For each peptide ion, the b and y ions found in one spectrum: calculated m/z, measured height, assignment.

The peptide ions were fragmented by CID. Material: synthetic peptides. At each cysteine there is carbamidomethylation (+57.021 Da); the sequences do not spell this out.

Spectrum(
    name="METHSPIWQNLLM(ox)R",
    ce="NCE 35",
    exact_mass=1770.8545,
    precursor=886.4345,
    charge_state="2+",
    ms2=[(1186.640,100.0,"y9"),(756.393,46.0,"y12^2"),(586.229,42.0,"b5"),(1273.672,35.0,"y10"),(705.869,22.0,"y11^2"),(976.503,18.0,"y7"),(790.424,12.0,"y6"),(796.366,12.0,"b7"),(499.197,10.0,"b4"),(982.445,8.0,"b8"),(662.365,7.0,"y5"),(1110.504,6.0,"b9"),(1337.631,6.0,"b11"),(1089.587,4.0,"y8"),(435.238,3.0,"y3"),(548.323,3.0,"y4"),(637.340,3.0,"y10^2"),(820.914,3.0,"y13^2"),(1224.547,3.0,"b10"),(1450.715,3.0,"b12"),(1597.750,3.0,"b13"),(322.154,2.0,"y2"),(683.282,2.0,"b6"),(725.861,2.0,"b12^2"),(593.824,1.0,"y9^2"),(612.777,1.0,"b10^2")]
)

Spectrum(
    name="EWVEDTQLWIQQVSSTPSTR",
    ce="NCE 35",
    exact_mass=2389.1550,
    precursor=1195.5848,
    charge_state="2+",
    ms2=[(735.363,100.0,"y7"),(1090.549,83.0,"y10"),(1389.712,80.0,"y12"),(460.251,72.0,"y4"),(1655.806,40.0,"b13"),(962.490,39.0,"y9"),(1203.633,39.0,"y11"),(561.299,33.0,"y5"),(1001.457,32.0,"b8"),(1300.621,32.0,"b10"),(834.432,30.0,"y8"),(648.331,28.0,"y6"),(1502.796,23.0,"y13"),(1930.918,23.0,"b16"),(1428.679,14.0,"b11"),(1556.738,14.0,"b12"),(1742.838,14.0,"b14"),(1630.855,12.0,"y14"),(888.373,9.0,"b7"),(1731.902,7.0,"y15"),(1829.870,7.0,"b15"),(1038.024,6.0,"y18^2"),(760.315,5.0,"b6"),(988.490,4.0,"y17^2"),(1187.537,4.0,"b9"),(544.240,3.0,"b4"),(659.267,3.0,"b5"),(1846.929,3.0,"y16"),(415.198,2.0,"b3"),(866.455,2.0,"y15^2"),(363.199,1.0,"y3"),(545.778,1.0,"y10^2"),(695.360,1.0,"y12^2"),(1131.063,1.0,"y19^2")]
)

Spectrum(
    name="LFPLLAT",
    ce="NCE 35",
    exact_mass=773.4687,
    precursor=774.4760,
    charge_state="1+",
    ms2=[(655.418,100.0,"b6"),(514.324,64.0,"y5"),(584.381,57.0,"b5"),(471.297,8.0,"b4"),(358.213,3.0,"b3"),(661.392,3.0,"y6"),(261.160,1.0,"b2")]
)

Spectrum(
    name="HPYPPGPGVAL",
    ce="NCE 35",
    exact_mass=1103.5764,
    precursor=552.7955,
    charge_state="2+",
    ms2=[(487.248,100.0,"b10^2"),(451.730,74.0,"b9^2"),(902.452,23.0,"b9"),(203.139,10.0,"y2"),(235.119,10.0,"b2"),(707.409,10.0,"y8"),(398.182,9.0,"b3"),(870.472,9.0,"y9"),(456.282,8.0,"y5"),(803.383,7.0,"b8"),(495.235,6.0,"b4"),(973.489,6.0,"b10"),(402.195,5.0,"b8^2"),(649.309,5.0,"b6"),(513.303,2.0,"y6")]
)

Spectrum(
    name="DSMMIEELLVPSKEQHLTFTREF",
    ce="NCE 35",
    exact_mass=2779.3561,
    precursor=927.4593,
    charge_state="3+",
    ms2=[(810.412,100.0,"y13^2"),(859.947,51.0,"y14^2"),(1102.073,43.0,"y18^2"),(1158.615,24.0,"y19^2"),(801.891,17.0,"b14^2"),(973.031,17.0,"y16^2"),(1037.552,17.0,"y17^2"),(800.394,16.0,"y6"),(916.489,14.0,"y15^2"),(1224.136,12.0,"y20^2"),(1062.485,10.0,"b9"),(913.478,8.0,"y7"),(949.401,7.0,"b8"),(836.316,6.0,"b7"),(990.992,6.0,"b17^2"),(1161.553,6.0,"b10"),(699.346,5.0,"y5"),(465.147,4.0,"b4"),(1050.537,4.0,"y8"),(1619.818,4.0,"y13"),(552.278,3.0,"y4"),(707.274,3.0,"b6"),(718.370,3.0,"y11^2"),(934.450,3.0,"b16^2"),(334.107,2.0,"b3"),(525.772,2.0,"y8^2"),(578.231,2.0,"b5"),(761.886,2.0,"y12^2"),(1041.516,2.0,"b18^2"),(1178.595,2.0,"y9"),(1289.656,2.0,"y21^2"),(1307.638,2.0,"y10"),(451.230,1.0,"y3"),(1602.775,1.0,"b14")]
)

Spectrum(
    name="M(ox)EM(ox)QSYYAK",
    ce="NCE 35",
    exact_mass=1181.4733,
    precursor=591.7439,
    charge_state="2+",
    ms2=[(906.403,100.0,"y7"),(381.213,75.9,"y3"),(631.309,58.6,"y5"),(759.367,58.6,"y6"),(544.277,41.4,"y4"),(277.085,37.9,"b2"),(218.150,34.5,"y2"),(1036.375,34.5,"b8"),(965.338,27.6,"b7"),(552.179,24.1,"b4"),(802.275,24.1,"b6"),(424.121,20.7,"b3"),(1035.445,17.2,"y8"),(639.211,13.8,"b5"),(453.705,10.3,"y7^2")]
)